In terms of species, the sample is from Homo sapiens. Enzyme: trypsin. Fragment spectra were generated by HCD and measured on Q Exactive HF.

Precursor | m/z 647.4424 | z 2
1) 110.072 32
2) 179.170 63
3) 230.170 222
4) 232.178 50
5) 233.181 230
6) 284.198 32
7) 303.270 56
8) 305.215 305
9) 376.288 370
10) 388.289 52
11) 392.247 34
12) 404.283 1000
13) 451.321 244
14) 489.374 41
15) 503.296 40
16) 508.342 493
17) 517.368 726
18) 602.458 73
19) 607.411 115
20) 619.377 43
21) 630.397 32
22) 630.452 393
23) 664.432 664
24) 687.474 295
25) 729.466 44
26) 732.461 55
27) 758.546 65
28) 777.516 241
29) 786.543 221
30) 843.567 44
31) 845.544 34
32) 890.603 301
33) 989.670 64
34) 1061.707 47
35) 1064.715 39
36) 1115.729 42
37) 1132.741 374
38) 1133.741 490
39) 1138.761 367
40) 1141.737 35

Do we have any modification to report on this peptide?
Yes, namely a TMTpro tag on the N-terminus and a TMTpro tag on K7.

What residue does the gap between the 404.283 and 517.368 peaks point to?
A residue mass of 113.084, that of leucine or isoleucine (L/I), matches the observed gap of 113.085.

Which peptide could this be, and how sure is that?
(tmtpro)-VLIGVGK(tmtpro) (high)

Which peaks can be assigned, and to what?
- 284.198: LIG internal
- 305.215: whole tag
- 376.288: a1
- 404.283: b1
- 451.321: y1
- 489.374: a2
- 508.342: y2
- 517.368: b2
- 602.458: a3
- 607.411: y3
- 630.452: b3
- 664.432: y4
- 687.474: b4
- 758.546: a5
- 777.516: y5
- 786.543: b5
- 843.567: b6
- 890.603: y6

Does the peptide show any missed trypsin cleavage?
No, none.

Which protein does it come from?
Splicing factor 3B subunit 3 (SF3B3, Q15393), residues 959 to 965.